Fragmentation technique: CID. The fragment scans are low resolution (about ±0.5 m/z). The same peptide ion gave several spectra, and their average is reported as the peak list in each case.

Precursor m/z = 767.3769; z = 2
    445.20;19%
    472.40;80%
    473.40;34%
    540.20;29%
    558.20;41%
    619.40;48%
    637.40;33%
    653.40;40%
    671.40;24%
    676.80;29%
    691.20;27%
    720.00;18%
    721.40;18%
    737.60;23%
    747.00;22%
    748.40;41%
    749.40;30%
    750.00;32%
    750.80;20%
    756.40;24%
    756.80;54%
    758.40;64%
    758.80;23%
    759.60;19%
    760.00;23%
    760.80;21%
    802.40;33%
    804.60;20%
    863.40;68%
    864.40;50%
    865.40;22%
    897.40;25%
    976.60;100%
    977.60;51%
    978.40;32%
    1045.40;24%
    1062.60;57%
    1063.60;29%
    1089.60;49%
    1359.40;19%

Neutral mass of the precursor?
Take the m/z, subtract 1.00728, multiply what remains by 2, and you get 1532.739 Da.

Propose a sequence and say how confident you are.
TEDVIIDEM[+15.9949]PVTR
Chance of being right: 0.99
Alternatives: none found

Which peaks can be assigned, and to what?
* 445.20 = b4
* 472.40 = y4
* 473.40 = y4 isotope
* 540.20 = b5-H2O
* 558.20 = b5
* 619.40 = y5
* 653.40 = b6-H2O
* 671.40 = b6
* 748.40 = y6
* 758.40 = parent-H2O^2+
* 863.40 = y7
* 897.40 = b8-H2O
* 976.60 = y8
* 977.60 = y8 isotope
* 1062.60 = b9
* 1063.60 = b9 isotope
* 1089.60 = y9

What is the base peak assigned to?
Identity of m/z 976.60: y8 - the last 8 residues (IDEMPVTR), charge 1+.